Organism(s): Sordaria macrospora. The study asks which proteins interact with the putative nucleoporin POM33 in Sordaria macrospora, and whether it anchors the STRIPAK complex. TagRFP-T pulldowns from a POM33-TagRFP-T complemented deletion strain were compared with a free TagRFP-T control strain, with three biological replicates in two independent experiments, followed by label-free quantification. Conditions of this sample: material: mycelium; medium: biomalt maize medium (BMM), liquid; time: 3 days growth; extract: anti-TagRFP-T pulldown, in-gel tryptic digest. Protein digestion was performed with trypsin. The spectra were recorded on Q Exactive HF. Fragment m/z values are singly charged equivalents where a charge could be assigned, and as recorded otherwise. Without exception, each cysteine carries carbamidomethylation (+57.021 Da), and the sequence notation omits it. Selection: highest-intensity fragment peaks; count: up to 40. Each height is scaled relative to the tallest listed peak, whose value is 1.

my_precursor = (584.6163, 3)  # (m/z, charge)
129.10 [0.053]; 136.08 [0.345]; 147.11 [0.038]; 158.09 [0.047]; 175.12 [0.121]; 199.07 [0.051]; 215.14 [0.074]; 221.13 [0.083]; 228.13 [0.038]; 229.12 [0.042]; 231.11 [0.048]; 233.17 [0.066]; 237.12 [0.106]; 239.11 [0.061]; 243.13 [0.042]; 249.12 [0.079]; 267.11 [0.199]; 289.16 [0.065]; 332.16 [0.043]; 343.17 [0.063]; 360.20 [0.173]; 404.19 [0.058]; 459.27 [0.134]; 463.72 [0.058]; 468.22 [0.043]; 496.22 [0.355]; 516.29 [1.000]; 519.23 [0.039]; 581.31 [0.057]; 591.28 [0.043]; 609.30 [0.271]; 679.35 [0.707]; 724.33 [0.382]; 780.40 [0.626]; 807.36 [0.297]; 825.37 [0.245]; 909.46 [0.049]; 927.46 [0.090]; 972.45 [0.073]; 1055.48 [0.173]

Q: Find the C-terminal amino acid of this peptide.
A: Residue: arginine (R).

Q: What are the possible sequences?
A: HETGAIDTFTYGVANR
Estimated probability: 0.99

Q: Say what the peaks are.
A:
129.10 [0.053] none; 136.08 [0.345] imm. Y; 147.11 [0.038] none; 158.09 [0.047] y1-17; 175.12 [0.121] y1; 199.07 [0.051] none; 215.14 [0.074] none; 221.13 [0.083] internal TF-28; 228.13 [0.038] internal GVA; 229.12 [0.042] internal ID; 231.11 [0.048] internal TF-18; 233.17 [0.066] none; 237.12 [0.106] none; 239.11 [0.061] a2; 243.13 [0.042] none; 249.12 [0.079] internal TF; 267.11 [0.199] b2; 289.16 [0.065] y2; 332.16 [0.043] none; 343.17 [0.063] y3-17; 360.20 [0.173] y3; 404.19 [0.058] b8-18^2; 459.27 [0.134] y4; 463.72 [0.058] none; 468.22 [0.043] a5; 496.22 [0.355] b5; 516.29 [1.000] y5; 519.23 [0.039] none; 581.31 [0.057] a6; 591.28 [0.043] none; 609.30 [0.271] b6; 679.35 [0.707] y6; 724.33 [0.382] b7; 780.40 [0.626] y7; 807.36 [0.297] b8-18; 825.37 [0.245] b8; 909.46 [0.049] y8-18; 927.46 [0.090] y8; 972.45 [0.073] b9; 1055.48 [0.173] b10-18

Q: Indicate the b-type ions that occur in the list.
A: b2, b5, b6, b7, b8 and b9.

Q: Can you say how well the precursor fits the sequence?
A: The calculated m/z comes out at 584.6164, for an error of -0.2 ppm.